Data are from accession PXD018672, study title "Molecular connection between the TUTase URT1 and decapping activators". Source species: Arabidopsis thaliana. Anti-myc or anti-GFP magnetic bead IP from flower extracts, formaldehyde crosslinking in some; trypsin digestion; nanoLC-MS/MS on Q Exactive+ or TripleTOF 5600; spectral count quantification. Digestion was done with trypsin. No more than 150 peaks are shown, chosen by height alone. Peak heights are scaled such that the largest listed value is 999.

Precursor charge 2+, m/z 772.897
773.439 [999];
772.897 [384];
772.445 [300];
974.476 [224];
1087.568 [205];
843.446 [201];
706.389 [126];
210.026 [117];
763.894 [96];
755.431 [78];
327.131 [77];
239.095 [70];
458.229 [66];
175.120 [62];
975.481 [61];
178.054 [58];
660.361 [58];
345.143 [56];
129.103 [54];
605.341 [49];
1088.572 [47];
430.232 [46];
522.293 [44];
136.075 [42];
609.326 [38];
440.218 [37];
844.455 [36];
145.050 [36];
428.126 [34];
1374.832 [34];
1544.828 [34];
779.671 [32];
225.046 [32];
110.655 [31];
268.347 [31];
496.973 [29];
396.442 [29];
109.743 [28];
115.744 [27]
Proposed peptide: EGSAILMHTSSQKR (99%)
Modified residues: none; Formula: C63H109N21O22S; Calculated monoisotopic mass: 1543.7777 Da; Explained intensity: 37%; Backbone bonds with an ion: 6 of 13; Stretches of unproven order: E1-A4, L6-M7, S10-K13
Peak labels: prec++ = 772.897; y9 = 1087.568; y7 = 843.446; y6 = 706.389; prec-H2O++ = 763.894; b4-H2O = 327.131; b5 = 458.229; y1 = 175.120; b4 = 345.143; y5 = 605.341; y9 iso1 = 1088.572; a5 = 430.232; b5-H2O = 440.218; y7 iso1 = 844.455